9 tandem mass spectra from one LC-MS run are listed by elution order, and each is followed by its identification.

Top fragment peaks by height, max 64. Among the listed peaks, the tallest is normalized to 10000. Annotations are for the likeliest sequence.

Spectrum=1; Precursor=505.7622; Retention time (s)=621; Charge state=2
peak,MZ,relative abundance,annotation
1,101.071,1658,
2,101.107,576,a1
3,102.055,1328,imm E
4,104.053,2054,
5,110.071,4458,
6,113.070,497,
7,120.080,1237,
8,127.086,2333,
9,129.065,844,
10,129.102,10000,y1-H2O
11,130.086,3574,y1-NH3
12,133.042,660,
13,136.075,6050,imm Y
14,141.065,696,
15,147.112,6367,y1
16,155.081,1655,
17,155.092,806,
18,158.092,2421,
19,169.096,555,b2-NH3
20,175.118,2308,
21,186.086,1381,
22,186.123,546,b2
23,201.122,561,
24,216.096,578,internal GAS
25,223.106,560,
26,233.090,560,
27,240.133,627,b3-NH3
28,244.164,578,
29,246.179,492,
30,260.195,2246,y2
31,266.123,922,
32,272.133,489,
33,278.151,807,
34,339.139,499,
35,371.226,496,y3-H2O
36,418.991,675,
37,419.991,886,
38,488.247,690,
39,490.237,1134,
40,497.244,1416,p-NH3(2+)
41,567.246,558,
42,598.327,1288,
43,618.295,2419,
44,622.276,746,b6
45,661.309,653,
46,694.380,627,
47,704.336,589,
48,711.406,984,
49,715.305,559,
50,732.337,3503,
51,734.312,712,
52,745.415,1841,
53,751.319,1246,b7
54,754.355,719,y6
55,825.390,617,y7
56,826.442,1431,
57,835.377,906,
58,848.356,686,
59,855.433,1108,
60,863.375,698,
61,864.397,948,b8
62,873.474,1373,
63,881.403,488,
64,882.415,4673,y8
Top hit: KGASYDEIK - 0.99
Theoretical neutral mass: 1009.5080 Da; Error: +1.8 ppm; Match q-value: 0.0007; Source protein: Glyceraldehyde-3-phosphate dehydrogenase (LOC116300146, A0A6P8I9T7); Position in protein: 250-258

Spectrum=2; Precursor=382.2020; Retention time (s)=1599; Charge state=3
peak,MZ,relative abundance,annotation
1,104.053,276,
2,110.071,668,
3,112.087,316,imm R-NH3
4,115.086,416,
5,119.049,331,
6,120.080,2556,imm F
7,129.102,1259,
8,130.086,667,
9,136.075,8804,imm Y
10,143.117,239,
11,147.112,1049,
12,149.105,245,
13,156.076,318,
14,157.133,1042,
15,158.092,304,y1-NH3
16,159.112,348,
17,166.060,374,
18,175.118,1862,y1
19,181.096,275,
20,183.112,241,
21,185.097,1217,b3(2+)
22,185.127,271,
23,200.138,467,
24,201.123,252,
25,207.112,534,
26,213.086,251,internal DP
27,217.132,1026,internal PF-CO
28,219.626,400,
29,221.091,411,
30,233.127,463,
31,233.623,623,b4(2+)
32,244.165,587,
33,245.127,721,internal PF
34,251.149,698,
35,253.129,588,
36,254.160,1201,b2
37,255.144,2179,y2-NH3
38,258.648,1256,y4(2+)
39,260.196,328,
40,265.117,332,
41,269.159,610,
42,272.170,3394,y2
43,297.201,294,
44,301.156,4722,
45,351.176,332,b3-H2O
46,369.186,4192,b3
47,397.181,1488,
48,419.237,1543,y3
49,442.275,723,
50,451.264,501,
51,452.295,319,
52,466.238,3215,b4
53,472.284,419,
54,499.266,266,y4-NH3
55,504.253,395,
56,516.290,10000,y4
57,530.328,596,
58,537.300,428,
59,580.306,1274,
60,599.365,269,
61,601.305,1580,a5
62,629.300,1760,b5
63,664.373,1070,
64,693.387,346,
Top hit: PRDPYPFPR - 0.99
Theoretical neutral mass: 1143.5825 Da; Error: +1.4 ppm; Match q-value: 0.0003; Source protein: Uncharacterized protein C1orf194 homolog (LOC116305434, A0A6P8IZ17); Position in protein: 2-10

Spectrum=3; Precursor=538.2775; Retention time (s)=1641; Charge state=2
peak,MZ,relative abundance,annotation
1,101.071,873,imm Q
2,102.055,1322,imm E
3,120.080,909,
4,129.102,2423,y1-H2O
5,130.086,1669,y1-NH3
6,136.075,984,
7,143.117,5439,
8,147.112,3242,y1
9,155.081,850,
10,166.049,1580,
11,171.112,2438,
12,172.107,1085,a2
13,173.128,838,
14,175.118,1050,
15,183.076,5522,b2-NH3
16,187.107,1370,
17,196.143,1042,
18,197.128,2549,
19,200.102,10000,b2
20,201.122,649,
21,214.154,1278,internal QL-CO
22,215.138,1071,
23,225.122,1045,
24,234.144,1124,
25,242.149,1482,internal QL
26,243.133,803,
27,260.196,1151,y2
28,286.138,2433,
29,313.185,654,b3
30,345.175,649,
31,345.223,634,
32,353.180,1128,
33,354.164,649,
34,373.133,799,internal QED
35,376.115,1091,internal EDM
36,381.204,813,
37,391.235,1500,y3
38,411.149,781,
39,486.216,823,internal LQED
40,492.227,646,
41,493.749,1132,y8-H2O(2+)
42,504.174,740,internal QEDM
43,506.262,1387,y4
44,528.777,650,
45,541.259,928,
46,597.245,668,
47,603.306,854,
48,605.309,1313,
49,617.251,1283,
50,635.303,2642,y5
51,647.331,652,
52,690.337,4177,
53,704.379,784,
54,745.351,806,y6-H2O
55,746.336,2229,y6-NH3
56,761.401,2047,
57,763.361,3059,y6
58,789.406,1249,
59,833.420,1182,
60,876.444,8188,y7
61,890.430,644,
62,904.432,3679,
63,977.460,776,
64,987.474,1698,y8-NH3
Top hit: AQLQEDMIK - 0.99
Theoretical neutral mass: 1074.5379 Da; Error: +2.3 ppm; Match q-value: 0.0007; Source protein: Clathrin heavy chain (LOC116303332, A0A6P8IR16); Position in protein: 1115-1123

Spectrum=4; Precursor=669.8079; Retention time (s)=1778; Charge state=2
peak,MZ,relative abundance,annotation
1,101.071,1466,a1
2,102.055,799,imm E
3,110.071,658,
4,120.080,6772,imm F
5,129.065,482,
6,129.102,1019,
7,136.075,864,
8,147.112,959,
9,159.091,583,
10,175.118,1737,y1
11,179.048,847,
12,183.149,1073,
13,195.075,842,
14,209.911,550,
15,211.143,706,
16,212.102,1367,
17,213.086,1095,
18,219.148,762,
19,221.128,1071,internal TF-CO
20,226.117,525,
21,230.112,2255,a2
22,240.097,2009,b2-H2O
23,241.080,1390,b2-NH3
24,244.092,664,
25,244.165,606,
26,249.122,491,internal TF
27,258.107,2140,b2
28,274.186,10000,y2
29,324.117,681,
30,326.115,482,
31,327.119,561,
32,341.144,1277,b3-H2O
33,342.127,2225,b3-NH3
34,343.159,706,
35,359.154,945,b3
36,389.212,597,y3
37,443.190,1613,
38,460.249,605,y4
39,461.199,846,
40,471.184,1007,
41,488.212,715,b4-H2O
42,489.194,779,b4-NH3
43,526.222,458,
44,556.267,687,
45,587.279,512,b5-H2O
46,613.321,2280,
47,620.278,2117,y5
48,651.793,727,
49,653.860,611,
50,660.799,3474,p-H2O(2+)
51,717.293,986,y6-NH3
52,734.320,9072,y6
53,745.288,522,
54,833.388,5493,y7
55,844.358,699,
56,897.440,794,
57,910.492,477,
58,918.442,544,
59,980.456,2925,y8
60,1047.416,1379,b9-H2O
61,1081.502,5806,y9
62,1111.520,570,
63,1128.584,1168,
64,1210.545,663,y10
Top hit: QETFVNC(cam)ADVR - 0.99
Theoretical neutral mass: 1337.6034 Da; Error: -1.6 ppm; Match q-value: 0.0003; Source protein: Uncharacterized protein LOC116290838 (LOC116290838, A0A6P8HMD9)

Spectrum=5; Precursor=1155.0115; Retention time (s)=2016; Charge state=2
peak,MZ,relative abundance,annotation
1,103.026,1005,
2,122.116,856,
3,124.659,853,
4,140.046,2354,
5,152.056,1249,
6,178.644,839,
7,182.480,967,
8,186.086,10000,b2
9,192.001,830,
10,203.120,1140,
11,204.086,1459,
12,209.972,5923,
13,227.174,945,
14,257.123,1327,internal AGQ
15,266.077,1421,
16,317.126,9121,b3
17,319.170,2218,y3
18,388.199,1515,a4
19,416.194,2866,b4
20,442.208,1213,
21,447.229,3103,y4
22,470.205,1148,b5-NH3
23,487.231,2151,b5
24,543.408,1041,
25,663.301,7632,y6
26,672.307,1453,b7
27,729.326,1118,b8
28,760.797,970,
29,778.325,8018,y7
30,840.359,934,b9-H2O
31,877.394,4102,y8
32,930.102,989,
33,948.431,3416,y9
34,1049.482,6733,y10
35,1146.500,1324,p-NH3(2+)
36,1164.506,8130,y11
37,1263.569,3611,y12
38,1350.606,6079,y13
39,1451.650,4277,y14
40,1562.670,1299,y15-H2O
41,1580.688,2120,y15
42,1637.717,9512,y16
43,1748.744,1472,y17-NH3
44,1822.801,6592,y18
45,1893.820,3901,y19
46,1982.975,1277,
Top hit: GQMVAGQGETSVDTAVDSEQSGR - 0.90
Theoretical neutral mass: 2308.0237 Da; Error: -6.6 ppm; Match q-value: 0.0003; Source protein: NADH dehydrogenase [ubiquinone] iron-sulfur protein 4, mitochondrial (LOC116296806, A0A6P8I6V3); Position in protein: 32-54

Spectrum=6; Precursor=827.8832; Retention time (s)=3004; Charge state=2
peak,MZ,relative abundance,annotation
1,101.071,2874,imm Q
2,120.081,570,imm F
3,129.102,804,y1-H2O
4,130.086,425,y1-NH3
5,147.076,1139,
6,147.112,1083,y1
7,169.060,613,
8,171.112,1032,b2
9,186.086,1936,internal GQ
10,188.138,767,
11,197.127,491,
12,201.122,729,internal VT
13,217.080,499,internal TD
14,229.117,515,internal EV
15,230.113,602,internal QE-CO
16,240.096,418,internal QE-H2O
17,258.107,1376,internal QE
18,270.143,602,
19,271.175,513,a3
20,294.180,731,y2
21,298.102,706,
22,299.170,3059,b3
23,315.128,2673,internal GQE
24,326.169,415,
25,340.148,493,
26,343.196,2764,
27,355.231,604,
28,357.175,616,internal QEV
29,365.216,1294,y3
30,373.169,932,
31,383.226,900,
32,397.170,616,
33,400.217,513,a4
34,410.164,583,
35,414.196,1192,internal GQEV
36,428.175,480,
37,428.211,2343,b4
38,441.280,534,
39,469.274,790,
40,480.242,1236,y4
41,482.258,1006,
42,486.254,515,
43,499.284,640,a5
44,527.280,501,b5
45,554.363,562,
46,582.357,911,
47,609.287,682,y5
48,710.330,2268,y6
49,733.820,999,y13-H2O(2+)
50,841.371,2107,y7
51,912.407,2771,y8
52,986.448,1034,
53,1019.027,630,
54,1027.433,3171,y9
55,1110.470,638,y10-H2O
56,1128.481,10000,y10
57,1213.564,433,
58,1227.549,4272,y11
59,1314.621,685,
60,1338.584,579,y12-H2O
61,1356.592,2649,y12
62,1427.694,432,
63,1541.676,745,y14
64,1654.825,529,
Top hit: IGQEVTDAMTEDAFK - 0.99
Theoretical neutral mass: 1653.7556 Da; Error: -2.3 ppm; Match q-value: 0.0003; Source protein: Histone-binding protein N1/N2-like isoform X1 (LOC116293519, A0A6P8HW04); Position in protein: 143-157

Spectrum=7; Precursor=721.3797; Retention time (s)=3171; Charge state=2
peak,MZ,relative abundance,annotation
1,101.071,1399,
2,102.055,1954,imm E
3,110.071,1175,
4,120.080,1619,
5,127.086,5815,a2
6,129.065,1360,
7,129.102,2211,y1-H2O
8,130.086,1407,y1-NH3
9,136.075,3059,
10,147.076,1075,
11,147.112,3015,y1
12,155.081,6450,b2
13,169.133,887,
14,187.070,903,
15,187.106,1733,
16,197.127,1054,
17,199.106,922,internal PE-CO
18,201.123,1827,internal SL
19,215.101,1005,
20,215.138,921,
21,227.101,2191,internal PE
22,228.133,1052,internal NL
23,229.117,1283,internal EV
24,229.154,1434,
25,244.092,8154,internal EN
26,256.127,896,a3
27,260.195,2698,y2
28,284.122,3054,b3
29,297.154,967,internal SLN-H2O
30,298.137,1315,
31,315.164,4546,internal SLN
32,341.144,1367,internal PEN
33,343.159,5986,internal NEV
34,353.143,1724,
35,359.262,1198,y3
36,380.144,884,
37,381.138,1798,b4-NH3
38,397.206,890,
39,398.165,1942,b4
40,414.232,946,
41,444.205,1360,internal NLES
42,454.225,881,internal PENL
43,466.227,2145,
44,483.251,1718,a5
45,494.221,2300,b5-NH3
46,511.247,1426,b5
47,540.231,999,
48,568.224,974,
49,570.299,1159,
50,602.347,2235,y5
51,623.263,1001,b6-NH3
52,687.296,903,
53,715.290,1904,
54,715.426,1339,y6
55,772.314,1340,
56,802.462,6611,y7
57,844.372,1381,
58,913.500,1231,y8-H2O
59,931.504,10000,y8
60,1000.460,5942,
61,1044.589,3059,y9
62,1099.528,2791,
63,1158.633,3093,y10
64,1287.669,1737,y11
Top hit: GPENLESLNEVLK - 0.99
Theoretical neutral mass: 1440.7460 Da; Error: -0.8 ppm; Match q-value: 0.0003; Source protein: Dynein heavy chain 1, axonemal-like (LOC116288202, A0A6P8H5S6); Position in protein: 90-102

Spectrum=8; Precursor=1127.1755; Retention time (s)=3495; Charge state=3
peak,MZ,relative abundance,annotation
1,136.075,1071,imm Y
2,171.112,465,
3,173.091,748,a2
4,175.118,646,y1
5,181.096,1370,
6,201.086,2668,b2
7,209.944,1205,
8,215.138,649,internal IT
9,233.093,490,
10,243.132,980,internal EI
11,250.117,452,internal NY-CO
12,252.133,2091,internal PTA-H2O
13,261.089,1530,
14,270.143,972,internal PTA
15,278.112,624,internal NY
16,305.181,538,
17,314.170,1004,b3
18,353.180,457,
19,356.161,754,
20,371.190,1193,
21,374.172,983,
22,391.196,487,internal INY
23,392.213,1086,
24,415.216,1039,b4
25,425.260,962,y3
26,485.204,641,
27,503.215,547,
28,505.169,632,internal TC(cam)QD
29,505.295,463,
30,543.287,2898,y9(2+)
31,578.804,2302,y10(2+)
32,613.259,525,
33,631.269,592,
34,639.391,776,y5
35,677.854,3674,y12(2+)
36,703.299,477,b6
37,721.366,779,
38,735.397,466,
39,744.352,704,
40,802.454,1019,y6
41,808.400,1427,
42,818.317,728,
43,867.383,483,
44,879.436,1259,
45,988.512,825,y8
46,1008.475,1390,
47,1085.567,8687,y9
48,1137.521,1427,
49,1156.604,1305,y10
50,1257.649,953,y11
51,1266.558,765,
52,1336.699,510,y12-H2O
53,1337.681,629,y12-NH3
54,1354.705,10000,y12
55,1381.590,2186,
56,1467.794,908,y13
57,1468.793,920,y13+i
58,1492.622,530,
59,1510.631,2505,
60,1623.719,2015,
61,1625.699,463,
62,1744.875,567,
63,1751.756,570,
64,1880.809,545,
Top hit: AEITC(cam)QDNGDGSC(cam)NINYLPTAPGEYTIHIR - 0.90
Theoretical neutral mass: 3378.5245 Da; Error: -5.9 ppm; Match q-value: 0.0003; Source protein: Filamin-A-like (LOC116305872, A0A6P8IWE9); Position in protein: 2585-2614

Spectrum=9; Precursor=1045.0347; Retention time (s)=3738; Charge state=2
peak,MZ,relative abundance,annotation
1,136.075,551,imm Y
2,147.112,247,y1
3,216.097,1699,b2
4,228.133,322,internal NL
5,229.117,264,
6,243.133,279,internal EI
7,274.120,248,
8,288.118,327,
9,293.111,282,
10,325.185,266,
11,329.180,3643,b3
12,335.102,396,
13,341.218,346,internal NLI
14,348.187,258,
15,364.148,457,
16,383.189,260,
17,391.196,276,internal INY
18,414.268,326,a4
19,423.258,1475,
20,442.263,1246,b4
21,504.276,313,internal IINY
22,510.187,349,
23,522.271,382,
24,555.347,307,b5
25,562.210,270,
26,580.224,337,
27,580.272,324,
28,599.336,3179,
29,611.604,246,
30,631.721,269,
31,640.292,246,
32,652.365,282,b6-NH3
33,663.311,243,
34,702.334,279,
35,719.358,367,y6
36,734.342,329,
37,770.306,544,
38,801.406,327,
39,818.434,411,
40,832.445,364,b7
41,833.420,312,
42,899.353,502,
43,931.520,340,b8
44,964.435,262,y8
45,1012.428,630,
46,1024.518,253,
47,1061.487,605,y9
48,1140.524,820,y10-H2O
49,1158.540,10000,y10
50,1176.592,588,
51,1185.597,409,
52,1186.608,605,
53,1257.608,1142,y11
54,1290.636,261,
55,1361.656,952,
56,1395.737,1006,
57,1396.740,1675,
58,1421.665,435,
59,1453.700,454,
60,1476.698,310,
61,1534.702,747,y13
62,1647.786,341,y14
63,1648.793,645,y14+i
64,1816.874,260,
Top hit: TNLIINYVPPNMSQDEIK - 0.99
Theoretical neutral mass: 2088.0561 Da; Error: -0.6 ppm; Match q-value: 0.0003; Source protein: ELAV-like protein 1-B (LOC116299148, A0A6P8IDN6); Position in protein: 36-53

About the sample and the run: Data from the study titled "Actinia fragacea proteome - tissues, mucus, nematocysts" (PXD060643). Sampled organism(s): Actinia fragacea. Sample details: extract: SDT buffer protein extract, trypsin digest. Digestion of the proteins employed trypsin. These spectra were measured on Q Exactive HF.